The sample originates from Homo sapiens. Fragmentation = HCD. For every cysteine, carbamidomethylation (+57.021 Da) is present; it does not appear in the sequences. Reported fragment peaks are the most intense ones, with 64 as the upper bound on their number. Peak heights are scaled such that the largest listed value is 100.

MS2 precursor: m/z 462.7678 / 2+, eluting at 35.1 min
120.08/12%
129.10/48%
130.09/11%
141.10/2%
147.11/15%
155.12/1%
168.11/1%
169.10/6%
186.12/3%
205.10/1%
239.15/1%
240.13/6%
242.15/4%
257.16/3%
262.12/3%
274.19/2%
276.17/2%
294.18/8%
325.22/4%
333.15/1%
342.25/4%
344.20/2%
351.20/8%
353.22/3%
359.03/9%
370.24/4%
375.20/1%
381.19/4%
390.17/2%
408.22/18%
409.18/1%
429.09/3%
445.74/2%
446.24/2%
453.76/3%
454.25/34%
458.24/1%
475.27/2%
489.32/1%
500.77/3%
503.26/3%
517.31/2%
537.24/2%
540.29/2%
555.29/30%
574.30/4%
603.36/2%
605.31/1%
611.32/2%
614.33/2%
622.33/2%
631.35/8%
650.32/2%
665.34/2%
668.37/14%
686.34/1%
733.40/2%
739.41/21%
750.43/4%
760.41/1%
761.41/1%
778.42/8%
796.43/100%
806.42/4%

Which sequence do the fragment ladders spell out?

The precursor ion at m/z 462.7678 carries charge 2+, so its neutral mass is 923.521 Da.

y ladder, read from the C-terminal end, beginning with water plus a proton (19.018):
y1 147.11: +128.09 = K
y2 294.18: +147.07 = F
y3 351.20: +57.02 = G
y4 408.22: +57.02 = G
y5 555.29: +147.07 = F
y6 668.37: +113.08 = L/I
y7 739.41: +71.04 = A
y8 796.43: +57.02 = G
End of the y ladder to MH+: 128.10 = K

b series, reading in from the N-terminus, initial value a proton (1.007):
b2 186.12: +185.11 = a gap, perhaps G + K
b3 257.16: +71.04 = A
b4 370.24: +113.08 = L/I
b5 517.31: +147.07 = F
b(n) 631.35: +114.04 = perhaps N, or G + G
b(n) 778.42: +147.07 = F
(MH+ - H2O) less the final b ion: 128.10 = K

For the matched peptide, KGAIFGGFK, the calculated mass is 923.523 Da. Caveat: nothing in these steps tells L from I.

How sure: near certain, 99%
Ions assigned:
147.11 → y(1)
294.18 → y(2)
351.20 → y(3)
408.22 → y(4)
555.29 → y(5)
668.37 → y(6)
739.41 → y(7)
796.43 → y(8)
186.12 → b(2)
257.16 → b(3)
370.24 → b(4)
517.31 → b(5)
631.35 → b(7)
778.42 → b(8)
129.10 → y(1)-18
130.09 → y(1)-17
276.17 → y(2)-18
168.11 → b(2)-18
169.10 → b(2)-17
239.15 → b(3)-18
240.13 → b(3)-17
353.22 → b(4)-17
614.33 → b(7)-17
760.41 → b(8)-18
342.25 → a(4)
489.32 → a(5)
603.36 → a(7)
750.43 → a(8)
453.76 → precursor-18^2
454.25 → precursor-17^2
205.10 → FG internal
242.15 → GAI internal
262.12 → FGG internal
375.20 → IFGG internal
409.18 → FGGF internal
120.08 → imm F